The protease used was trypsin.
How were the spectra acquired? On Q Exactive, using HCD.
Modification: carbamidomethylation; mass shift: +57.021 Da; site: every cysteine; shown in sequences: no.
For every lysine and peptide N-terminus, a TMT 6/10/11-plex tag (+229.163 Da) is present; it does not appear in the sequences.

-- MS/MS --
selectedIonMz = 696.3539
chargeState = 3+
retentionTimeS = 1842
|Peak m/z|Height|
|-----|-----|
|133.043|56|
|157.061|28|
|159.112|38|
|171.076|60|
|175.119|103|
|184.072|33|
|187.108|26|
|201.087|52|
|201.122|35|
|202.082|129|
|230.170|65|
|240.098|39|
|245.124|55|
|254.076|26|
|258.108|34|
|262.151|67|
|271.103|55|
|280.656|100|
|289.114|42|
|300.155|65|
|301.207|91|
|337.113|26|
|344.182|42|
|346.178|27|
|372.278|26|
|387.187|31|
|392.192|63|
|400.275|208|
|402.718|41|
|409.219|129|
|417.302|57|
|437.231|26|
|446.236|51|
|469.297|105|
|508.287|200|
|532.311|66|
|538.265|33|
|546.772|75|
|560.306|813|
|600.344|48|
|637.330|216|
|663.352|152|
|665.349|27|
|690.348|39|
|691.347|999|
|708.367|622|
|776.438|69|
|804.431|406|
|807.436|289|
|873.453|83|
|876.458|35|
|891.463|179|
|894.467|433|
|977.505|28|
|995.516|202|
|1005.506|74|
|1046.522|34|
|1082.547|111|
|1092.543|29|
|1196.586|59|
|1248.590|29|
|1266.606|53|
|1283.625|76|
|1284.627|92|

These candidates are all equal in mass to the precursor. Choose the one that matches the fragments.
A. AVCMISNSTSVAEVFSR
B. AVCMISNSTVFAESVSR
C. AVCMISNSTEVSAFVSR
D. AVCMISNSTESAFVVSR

AVCMISNSTSVAEVFSR, listed as A. Number of matched b and y ions: 20 for A, 15 for B, 16 for C and 15 for D.

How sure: 99%
Explained peaks: 133.043 (C(cam) immonium); 159.112 (SV-CO internal); 175.119 (y1); 184.072 (SN-H2O internal); 187.108 (SV internal); 201.087 (AE internal); 201.122 (IS internal); 202.082 (SN internal); 230.170 (cleaved tag); 245.124 (y2-NH3); 262.151 (y2); 271.103 (SNS-H2O internal); 289.114 (SNS internal); 300.155 (VAE internal); 301.207 (b1); 346.178 (y6-NH3(2+)); 372.278 (a2); 387.187 (SVAE internal); 392.192 (y3-NH3); 400.275 (b2); 409.219 (y3); 508.287 (y4); 532.311 (a3); 560.306 (b3); 637.330 (y5); 663.352 (a4); 690.348 (parent-H2O(3+)); 691.347 (b4); 708.367 (y6); 776.438 (a5); 804.431 (b5); 807.436 (y7); 873.453 (b6-H2O); 876.458 (y8-H2O); 891.463 (b6); 894.467 (y8); 977.505 (y9-H2O); 995.516 (y9); 1005.506 (b7); 1082.547 (y10); 1092.543 (b8); 1196.586 (y11); 1266.606 (y12-NH3); 1283.625 (y12); 1284.627 (y12 13C)